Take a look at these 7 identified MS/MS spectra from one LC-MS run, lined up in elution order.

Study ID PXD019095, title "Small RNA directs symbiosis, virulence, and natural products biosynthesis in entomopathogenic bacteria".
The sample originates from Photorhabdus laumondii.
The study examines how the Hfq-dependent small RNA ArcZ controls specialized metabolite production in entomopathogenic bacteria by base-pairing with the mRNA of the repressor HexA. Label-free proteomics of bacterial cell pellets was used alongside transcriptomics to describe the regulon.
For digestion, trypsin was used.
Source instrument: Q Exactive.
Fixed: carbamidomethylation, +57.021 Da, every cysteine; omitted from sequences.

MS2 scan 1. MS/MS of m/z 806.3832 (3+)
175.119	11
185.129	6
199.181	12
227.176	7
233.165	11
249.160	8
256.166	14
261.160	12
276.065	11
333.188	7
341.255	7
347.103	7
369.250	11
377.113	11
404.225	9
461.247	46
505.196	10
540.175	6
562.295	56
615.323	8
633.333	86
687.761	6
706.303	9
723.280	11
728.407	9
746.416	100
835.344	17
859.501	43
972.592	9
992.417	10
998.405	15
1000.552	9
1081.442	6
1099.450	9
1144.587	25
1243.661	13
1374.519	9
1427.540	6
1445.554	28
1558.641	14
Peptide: LYGDEQEYTCDALIIATGASAR, 99%
PTMs: only the fixed ones
Share of listed intensity explained: 80%
From protein: Thioredoxin reductase (trxB, A0A6L9JKW9)
Residues the ladder does not order: L1-Q6, C10-D11, S20-A21
Peak labels:
mz,ion
175.119,y1
185.129,internal AL
199.181,internal LI-CO
227.176,internal LI
249.160,a2
276.065,internal CD
333.188,y3
347.103,internal CDA
377.113,internal TCD
404.225,y4
461.247,y5
540.175,internal YTCD
562.295,y6
615.323,y7-H2O
633.333,y7
706.303,b6
728.407,y8-H2O
746.416,y8
835.344,b7
859.501,y9
972.592,y10
998.405,b8
1081.442,b9-H2O
1099.450,b9
1374.519,b11
1427.540,b12-H2O
1445.554,b12
1558.641,b13

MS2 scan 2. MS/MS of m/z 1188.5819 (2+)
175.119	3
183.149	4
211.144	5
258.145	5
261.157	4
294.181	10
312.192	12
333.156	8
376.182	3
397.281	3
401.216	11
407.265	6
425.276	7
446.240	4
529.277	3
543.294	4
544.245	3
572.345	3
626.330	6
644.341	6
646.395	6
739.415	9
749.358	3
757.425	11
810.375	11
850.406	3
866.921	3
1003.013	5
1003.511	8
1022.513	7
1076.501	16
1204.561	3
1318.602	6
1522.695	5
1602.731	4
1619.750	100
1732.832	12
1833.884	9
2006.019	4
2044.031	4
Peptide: FGQPLTLPGFNQPETSFNPER, 99%
PTMs: none
Share of listed intensity explained: 84%
From protein: Virulence protein (GPY51_19940, A0A6L9JVW7)
Residues the ladder does not order: F1-Q3, P4-L5, G9-F10, P13-E14, S16-N18, P19-E20
Peak labels:
mz,ion
175.119,y1
183.149,internal PL-CO
211.144,internal PL
294.181,internal PLT-H2O
312.192,internal PLT
333.156,b3
401.216,y3
425.276,internal PLTL
543.294,b5
544.245,internal PGFNQ
626.330,b6-H2O
644.341,b6
739.415,b7-H2O
749.358,y6
757.425,b7
810.375,y14 2+
850.406,y7
866.921,y15 2+
1022.513,y18 2+
1076.501,y9
1204.561,y10
1318.602,y11
1522.695,y13
1602.731,y14-NH3
1619.750,y14
1732.832,y15
1833.884,y16
2044.031,y18

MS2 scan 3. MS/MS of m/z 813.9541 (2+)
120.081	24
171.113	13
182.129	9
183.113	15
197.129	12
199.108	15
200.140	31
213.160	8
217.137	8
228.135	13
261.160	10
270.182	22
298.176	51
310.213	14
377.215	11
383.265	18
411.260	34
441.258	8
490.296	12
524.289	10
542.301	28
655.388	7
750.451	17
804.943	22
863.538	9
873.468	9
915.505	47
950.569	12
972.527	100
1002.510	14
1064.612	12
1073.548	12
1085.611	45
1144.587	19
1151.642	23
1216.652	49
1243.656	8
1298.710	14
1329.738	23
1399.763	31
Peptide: TPVIMIGPGTGIAPFR, 90%
PTMs: none
Share of listed intensity explained: 65%
From protein: Sulfite reductase [NADPH] flavoprotein alpha-component (cysJ, Q7N8L6)
Residues the ladder does not order: T1-P2, P8-R16
Peak labels:
mz,ion
120.081,imm. F
171.113,a2
197.129,internal PV
199.108,b2
213.160,internal VI
270.182,a3
298.176,b3
310.213,internal PVI
383.265,a4
411.260,b4
441.258,internal PVIM
524.289,b5-H2O
542.301,b5
655.388,b6
804.943,parent-H2O 2+
915.505,y9
972.527,y10
1085.611,y11
1216.652,y12
1329.738,y13
Apparently also in the isolation window: QVTFSNSIFIITTR, 2+, precursor 813.95. Ions: b2 228.135, y3 377.215, y4 490.296, y6 750.451, y7 863.538, y8 950.569, y9 1064.612, y10 1151.642, y11 1298.710, y12 1399.763

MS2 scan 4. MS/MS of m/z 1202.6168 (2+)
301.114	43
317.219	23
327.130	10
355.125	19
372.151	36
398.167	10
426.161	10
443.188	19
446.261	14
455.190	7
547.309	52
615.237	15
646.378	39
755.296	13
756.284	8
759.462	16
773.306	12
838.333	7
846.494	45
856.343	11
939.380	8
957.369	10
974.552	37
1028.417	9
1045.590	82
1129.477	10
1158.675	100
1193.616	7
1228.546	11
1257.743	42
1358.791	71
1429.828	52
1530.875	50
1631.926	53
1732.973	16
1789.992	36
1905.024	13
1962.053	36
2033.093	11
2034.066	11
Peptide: ANDAAGDGTTTATVLAQSIVTEGLK, 99%
PTMs: none
Share of listed intensity explained: 94%
From protein: Chaperonin GroEL (groEL, Q7MAZ7)
Residues the ladder does not order: A1-D3, G23-K25
Peak labels:
mz,ion
301.114,b3
317.219,y3
355.125,b4-NH3
372.151,b4
426.161,b5-NH3
443.188,b5
446.261,y4
547.309,y5
615.237,b7
646.378,y6
755.296,b9-H2O
756.284,b9-NH3
759.462,y7
773.306,b9
846.494,y8
856.343,b10-H2O
974.552,y9
1045.590,y10
1129.477,b13-H2O
1158.675,y11
1193.616,parent-H2O 2+
1228.546,b14-H2O
1257.743,y12
1358.791,y13
1429.828,y14
1530.875,y15
1631.926,y16
1732.973,y17
1789.992,y18
1905.024,y19
1962.053,y20
2033.093,y21
2034.066,y21 isotope

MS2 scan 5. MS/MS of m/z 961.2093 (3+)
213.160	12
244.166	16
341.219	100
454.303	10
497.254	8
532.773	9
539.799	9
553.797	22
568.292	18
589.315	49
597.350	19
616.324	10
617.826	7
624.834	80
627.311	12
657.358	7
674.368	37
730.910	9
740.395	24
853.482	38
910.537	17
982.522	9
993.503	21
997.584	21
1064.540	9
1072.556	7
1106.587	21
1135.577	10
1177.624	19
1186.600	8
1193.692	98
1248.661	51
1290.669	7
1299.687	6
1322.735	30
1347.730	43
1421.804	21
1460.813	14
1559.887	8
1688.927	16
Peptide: LIELHDASNIAAVIVEPVSGSAGAIIPPK, 99%
PTMs: none
Share of listed intensity explained: 78%
From protein: Aminotransferase class III-fold pyridoxal phosphate-dependent enzyme (GPY51_20275, A0A6L9JP25)
Residues the ladder does not order: L1-N9, P17-S19, G20-I25, P28-K29
Peak labels:
mz,ion
213.160,internal VI
244.166,y2
341.219,y3
454.303,y4
497.254,b9 2+
553.797,b10 2+
589.315,b11 2+
597.350,y13 2+
616.324,b12-NH3 2+
624.834,b12 2+
674.368,b13 2+
730.910,b14 2+
910.537,y10
993.503,b9
1106.587,b10
1177.624,b11
1193.692,y13
1248.661,b12
1322.735,y14
1347.730,b13
1421.804,y15
1460.813,b14
1559.887,b15
1688.927,b16

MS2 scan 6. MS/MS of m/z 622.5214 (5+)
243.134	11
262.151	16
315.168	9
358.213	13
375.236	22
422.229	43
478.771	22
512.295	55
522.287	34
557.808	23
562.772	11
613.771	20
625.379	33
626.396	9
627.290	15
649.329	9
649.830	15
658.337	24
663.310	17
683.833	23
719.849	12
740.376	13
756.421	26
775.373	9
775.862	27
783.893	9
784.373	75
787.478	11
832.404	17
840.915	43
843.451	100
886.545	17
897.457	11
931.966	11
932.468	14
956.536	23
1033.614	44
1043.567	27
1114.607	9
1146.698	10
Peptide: NSLDSVSDRDHVLELLSNASISMIHLSR, 99%
PTMs: none
Share of listed intensity explained: 79%
From protein: Argininosuccinate lyase (argH, Q7MYD9)
Residues the ladder does not order: N1-L3, D4-H11, S17-N18, S27-R28
Peak labels:
mz,ion
243.134,internal LE
262.151,y2
315.168,b3
358.213,y3-NH3
375.236,y3
422.229,y7 2+
478.771,y8 2+
512.295,y4
522.287,y9 2+
557.808,y10 2+
613.771,b11 2+
625.379,y5
649.830,y12-NH3 2+
663.310,b12 2+
719.849,b13 2+
756.421,y6
775.373,b14-H2O 2+
775.862,b14-NH3 2+
784.373,b14 2+
832.404,b15-NH3 2+
840.915,b15 2+
843.451,y7
897.457,b16 2+
931.966,b17-H2O 2+
932.468,b17-NH3 2+
956.536,y8
1043.567,y9
1114.607,y10

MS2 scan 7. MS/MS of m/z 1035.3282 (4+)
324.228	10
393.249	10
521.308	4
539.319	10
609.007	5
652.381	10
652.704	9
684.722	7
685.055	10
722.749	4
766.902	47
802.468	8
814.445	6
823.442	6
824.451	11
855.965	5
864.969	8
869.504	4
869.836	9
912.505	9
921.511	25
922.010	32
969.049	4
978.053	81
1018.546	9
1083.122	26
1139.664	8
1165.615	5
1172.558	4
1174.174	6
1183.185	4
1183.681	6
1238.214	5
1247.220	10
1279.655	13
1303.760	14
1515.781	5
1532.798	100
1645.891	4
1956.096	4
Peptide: KPQEIEVPVIGGHSGVTILPLLSQIPGVNFTDGELAALTK, 90%
PTMs: none
Share of listed intensity explained: 86%
From protein: Malate dehydrogenase (mdh, Q7MYW9)
Residues the ladder does not order: K1-V7, V9-V16, P26-V28, T31-D32, G33-K40
Peak labels:
mz,ion
324.228,internal ILP
539.319,internal PLLSQ
684.722,b20 3+
685.055,b20 3+ isotope
766.902,y15 2+
802.468,y8
814.445,b16 2+
823.442,y16 2+
824.451,b7
855.965,b17-H2O 2+
864.969,b17 2+
869.504,b25 3+
869.836,b25 3+ isotope
912.505,b18-H2O 2+
921.511,b8
969.049,b19-H2O 2+
978.053,b19 2+
1018.546,y10
1083.122,b21 2+
1139.664,b22 2+
1165.615,y11
1174.174,b23-H2O 2+
1183.185,b23 2+
1183.681,b23 2+ isotope
1238.214,b24-H2O 2+
1247.220,b24 2+
1279.655,y12
1303.760,b25 2+
1515.781,y15-NH3
1532.798,y15
1645.891,y16